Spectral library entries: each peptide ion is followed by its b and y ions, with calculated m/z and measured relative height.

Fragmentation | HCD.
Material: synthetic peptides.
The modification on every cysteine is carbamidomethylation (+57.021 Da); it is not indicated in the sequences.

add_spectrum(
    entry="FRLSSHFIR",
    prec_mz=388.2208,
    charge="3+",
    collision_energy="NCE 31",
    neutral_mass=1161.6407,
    peaks=[(175.119, 30, "y1+"), (286.669, 25, "y4++"), (288.203, 28, "y2+"), (304.177, 9, "b2+"), (330.185, 3, "y5++"), (364.696, 9, "b6++"), (373.701, 3, "y6++"), (417.261, 4, "b3+"), (430.243, 4, "y7++"), (435.271, 100, "y3+"), (438.230, 3, "b7++"), (504.293, 10, "b4+"), (508.293, 1, "y8++"), (572.330, 11, "y4+"), (591.325, 47, "b5+"), (659.362, 4, "y5+"), (728.384, 8, "b6+"), (746.394, 4, "y6+")]
)

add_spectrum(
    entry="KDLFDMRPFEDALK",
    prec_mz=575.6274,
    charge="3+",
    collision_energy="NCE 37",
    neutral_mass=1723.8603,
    peaks=[(147.113, 100, "y1+"), (244.129, 22, "b2+"), (260.197, 31, "y2+"), (331.234, 25, "y3+"), (357.213, 10, "b3+"), (410.216, 1, "y7++"), (446.261, 7, "y4+"), (504.282, 3, "b4+"), (553.787, 46, "y9++"), (575.789, 6, "b9++"), (611.300, 7, "y10++"), (619.309, 15, "b5+"), (640.311, 3, "b10++"), (684.834, 10, "y11++"), (697.824, 24, "b11++"), (722.372, 3, "y6+"), (733.343, 6, "b12++"), (741.376, 13, "y12++"), (750.349, 3, "b6+"), (789.885, 1, "b13++"), (798.890, 18, "y13++"), (819.425, 15, "y7+"), (906.450, 1, "b7+"), (1106.566, 4, "y9+"), (1221.593, 6, "y10+"), (1368.662, 1, "y11+"), (1394.641, 7, "b11+"), (1465.678, 1, "b12+")]
)

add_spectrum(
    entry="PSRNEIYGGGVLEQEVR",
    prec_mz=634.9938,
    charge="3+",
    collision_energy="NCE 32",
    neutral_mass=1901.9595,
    peaks=[(175.119, 17, "y1+"), (185.092, 2, "b2+"), (274.187, 20, "y2+"), (292.643, 30, "b5++"), (341.193, 2, "b3+"), (349.185, 14, "b6++"), (387.211, 6, "y6++"), (403.230, 11, "y3+"), (430.717, 3, "b7++"), (455.236, 3, "b4+"), (459.227, 3, "b8++"), (487.738, 3, "b9++"), (516.249, 21, "b10++"), (531.289, 44, "y4+"), (565.783, 6, "b11++"), (584.279, 48, "b5+"), (660.331, 73, "y5+"), (697.363, 47, "b6+"), (773.415, 100, "y6+"), (815.397, 2, "b15++"), (859.945, 1, "y15++"), (860.426, 16, "b7+"), (872.484, 8, "y7+"), (903.461, 6, "y16++"), (917.448, 11, "b8+"), (929.505, 11, "y8+"), (974.469, 8, "b9+"), (986.527, 17, "y9+"), (1031.490, 50, "b10+"), (1043.548, 45, "y10+"), (1130.559, 17, "b11+"), (1206.611, 14, "y11+"), (1243.643, 2, "b12+")]
)

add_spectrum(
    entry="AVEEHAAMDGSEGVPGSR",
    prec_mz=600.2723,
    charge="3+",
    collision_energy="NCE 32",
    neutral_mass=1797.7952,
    peaks=[(171.113, 6, "b2+"), (175.119, 7, "y1+"), (208.616, 22, "y4++"), (319.172, 6, "y3+"), (416.225, 100, "y4+"), (515.294, 3, "y5+"), (566.257, 7, "b5+"), (572.315, 36, "y6+"), (637.294, 6, "b6+"), (642.762, 3, "b13++"), (701.358, 10, "y7+"), (708.331, 11, "b7+"), (839.372, 6, "b8+"), (845.411, 4, "y9+"), (954.399, 6, "b9+"), (1011.420, 8, "b10+"), (1098.452, 5, "b11+"), (1284.516, 15, "b13+")]
)